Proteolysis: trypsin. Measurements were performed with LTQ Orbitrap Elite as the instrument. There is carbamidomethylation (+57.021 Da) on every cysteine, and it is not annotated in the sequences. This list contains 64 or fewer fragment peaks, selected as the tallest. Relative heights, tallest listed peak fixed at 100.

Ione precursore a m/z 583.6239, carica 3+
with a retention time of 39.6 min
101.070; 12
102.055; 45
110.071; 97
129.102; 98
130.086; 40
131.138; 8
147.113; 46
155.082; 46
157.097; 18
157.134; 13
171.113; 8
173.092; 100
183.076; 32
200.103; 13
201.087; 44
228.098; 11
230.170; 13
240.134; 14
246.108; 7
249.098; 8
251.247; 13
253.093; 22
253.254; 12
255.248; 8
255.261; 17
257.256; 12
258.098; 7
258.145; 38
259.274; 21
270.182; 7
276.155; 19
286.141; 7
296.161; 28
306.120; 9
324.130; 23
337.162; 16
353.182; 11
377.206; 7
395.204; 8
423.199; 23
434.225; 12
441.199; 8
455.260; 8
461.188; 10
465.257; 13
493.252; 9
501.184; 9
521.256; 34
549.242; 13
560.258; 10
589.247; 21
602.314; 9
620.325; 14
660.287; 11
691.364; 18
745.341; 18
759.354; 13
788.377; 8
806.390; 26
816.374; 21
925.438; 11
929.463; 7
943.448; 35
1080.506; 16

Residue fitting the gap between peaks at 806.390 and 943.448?
They sit 137.058 apart, and that matches histidine (H) (residue mass 137.059).

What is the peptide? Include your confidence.
EALGVAQHHDAVSGTEK
Assignment confidence: very high

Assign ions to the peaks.
147.113 -> y(1) | 276.155 -> y(2) | 377.206 -> y(3) | 434.225 -> y(4) | 521.256 -> y(5) | 620.325 -> y(6) | 691.364 -> y(7) | 806.390 -> y(8) | 943.448 -> y(9) | 1080.506 -> y(10) | 201.087 -> b(2) | 129.102 -> y(1)-H2O | 130.086 -> y(1)-NH3 | 258.145 -> y(2)-H2O | 602.314 -> y(6)-H2O | 788.377 -> y(8)-H2O | 925.438 -> y(9)-H2O | 183.076 -> b(2)-H2O | 296.161 -> b(3)-H2O | 353.182 -> b(4)-H2O | 102.055 -> a(1) | 173.092 -> a(2) | 157.097 -> internal GV | 171.113 -> internal LG | 200.103 -> internal AQ | 228.098 -> internal SGT-H2O | 246.108 -> internal SGT | 253.093 -> internal HD | 270.182 -> internal LGV | 286.141 -> internal DAV | 324.130 -> internal HDA | 337.162 -> internal AQH | 423.199 -> internal HDAV | 461.188 -> internal HHDA | 101.070 -> Q immonium | 110.071 -> H immonium